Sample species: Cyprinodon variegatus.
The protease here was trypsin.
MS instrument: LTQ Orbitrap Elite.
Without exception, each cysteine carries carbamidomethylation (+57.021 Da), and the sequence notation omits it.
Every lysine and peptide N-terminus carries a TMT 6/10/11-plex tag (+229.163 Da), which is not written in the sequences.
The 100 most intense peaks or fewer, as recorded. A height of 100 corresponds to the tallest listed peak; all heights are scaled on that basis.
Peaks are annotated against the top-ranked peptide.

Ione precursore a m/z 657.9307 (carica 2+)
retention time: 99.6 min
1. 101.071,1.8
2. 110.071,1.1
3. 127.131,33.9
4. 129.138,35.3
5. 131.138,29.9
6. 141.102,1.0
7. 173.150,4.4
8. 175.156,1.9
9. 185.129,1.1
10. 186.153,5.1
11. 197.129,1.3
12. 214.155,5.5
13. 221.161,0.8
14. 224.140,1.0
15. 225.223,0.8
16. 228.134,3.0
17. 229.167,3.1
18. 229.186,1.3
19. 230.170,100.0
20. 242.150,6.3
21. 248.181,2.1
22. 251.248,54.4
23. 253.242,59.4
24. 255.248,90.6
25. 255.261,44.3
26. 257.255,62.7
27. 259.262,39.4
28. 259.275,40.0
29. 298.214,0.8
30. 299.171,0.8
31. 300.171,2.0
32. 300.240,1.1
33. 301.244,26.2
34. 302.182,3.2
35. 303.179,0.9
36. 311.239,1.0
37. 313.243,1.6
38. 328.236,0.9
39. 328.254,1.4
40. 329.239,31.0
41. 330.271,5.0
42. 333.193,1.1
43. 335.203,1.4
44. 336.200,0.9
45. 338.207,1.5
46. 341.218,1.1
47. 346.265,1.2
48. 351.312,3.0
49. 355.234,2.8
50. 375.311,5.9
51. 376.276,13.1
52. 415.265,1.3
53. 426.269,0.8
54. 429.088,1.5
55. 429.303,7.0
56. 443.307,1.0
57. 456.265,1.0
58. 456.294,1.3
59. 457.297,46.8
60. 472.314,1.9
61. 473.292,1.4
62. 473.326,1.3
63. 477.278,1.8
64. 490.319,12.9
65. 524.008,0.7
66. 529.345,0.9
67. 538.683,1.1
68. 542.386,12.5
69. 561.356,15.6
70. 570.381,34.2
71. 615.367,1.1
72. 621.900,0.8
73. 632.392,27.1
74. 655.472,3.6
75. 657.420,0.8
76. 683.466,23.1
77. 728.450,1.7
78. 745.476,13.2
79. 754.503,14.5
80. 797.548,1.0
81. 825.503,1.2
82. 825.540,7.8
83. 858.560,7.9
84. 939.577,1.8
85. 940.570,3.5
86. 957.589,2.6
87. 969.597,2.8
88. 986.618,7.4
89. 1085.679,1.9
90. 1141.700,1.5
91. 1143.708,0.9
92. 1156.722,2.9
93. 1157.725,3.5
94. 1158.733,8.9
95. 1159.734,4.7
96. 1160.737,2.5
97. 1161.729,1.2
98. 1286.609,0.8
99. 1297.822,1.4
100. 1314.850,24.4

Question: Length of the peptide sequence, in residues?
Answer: 8 amino acid residues.

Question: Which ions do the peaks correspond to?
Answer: tag ion = 230.17, b2 = 457.30, reporter = 129.14, b3 = 570.38, reporter = 127.13, b1 = 329.24, reporter = 131.14, y4 = 632.39, a1 = 301.24, p = 1314.85, b4 = 683.47, y3 = 561.36, b5 = 754.50, y5 = 745.48, y1 = 376.28, y2 = 490.32, a3 = 542.39, y6 = 858.56, b6 = 825.54, y7 = 986.62, a2 = 429.30, a4 = 655.47, y7-NH3 = 969.60, internal-QLI = 355.23, Q immonium = 101.07, b7 = 939.58, y5-NH3 = 728.45, y2-NH3 = 473.29, y4-NH3 = 615.37, a6 = 797.55, internal-LIA = 298.21, internal-QLIA = 426.27

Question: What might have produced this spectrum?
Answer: VQLIAANK
Chance of being right: 0.99

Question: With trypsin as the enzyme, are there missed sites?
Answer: There are none.

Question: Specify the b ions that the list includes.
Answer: b1, b2, b3, b4, b5, b6 and b7.

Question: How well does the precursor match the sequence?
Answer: The m/z should be 657.9291 in theory, so the error is +2.4 ppm.

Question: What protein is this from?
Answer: 60S ribosomal protein L18a (A0A3Q2DED9), residues 129 to 136.